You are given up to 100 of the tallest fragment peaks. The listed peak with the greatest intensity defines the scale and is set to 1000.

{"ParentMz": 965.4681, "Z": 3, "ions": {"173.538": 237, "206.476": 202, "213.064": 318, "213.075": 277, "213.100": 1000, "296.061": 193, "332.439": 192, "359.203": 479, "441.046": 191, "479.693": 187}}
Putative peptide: ESSKPWPDATYGTGSASRASAVSELSPR 60%
Annotation:
359.203,y3

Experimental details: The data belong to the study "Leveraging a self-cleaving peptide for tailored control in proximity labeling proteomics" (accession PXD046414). The sample comes from Homo sapiens. The protease here was trypsin. These spectra were measured on Q Exactive HF. These are deconvoluted peaks, so an ion of higher charge, the precursor included, can appear at its 1+ m/z.